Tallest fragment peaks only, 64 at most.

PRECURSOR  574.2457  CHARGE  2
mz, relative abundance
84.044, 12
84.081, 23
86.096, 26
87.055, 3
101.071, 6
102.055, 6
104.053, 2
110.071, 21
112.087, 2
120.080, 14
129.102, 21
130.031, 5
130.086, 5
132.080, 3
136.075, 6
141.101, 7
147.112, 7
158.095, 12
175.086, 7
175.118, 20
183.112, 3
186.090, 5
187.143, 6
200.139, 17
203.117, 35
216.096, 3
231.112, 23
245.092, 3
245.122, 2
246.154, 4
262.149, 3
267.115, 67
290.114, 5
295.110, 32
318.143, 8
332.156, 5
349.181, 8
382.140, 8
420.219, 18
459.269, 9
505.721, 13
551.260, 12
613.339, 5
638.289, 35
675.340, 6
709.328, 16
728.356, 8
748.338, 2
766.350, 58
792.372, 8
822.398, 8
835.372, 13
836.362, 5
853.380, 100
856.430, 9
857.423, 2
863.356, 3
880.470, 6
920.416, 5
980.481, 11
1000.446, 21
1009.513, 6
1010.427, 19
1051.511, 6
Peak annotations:
- y1 +R, 175.12
- y2 +S, 262.15
- y3 +S, 349.18
- y4 +A, 420.22
- y5 +M, 551.26
- y6 +S, 638.29
- y7 +A, 709.33
- y8 +G, 766.35
- y9 +S, 853.38
- y10 +F, 1000.45
- b2 +M[Oxidation]F, 295.11
- b3 +S, 382.14
- y2-17, 245.12
- y3-17, 332.16
- y8-18, 748.34
- y9-18, 835.37
- b2-64, 231.11
- b3-64, 318.14
- a2, 267.12
- internal SGA, 216.10
- internal ASM, 290.11
- immonium M, 104.05
- immonium R-17, 112.09
- immonium F, 120.08
Assignment: M[Oxidation]FSGASMASSR
Certainty: 99%
Modifications: oxidation on M1 | Calculated monoisotopic mass: 1146.4798 Da | Precursor mass error: -2.6 ppm | Intensity explained: 56% | Measured neutral mass: 1146.477 Da | Residues the ladder does not order: none

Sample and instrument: Source organism: Mytilus edulis. The sample: material: digestive gland mitochondria; extract: phosphoprotein enrichment; treatment: hypoxia-reoxygenation (10 min anoxia, 15 min reoxygenation). Digested with trypsin. The mass spectrometer used for acquisition was Q Exactive.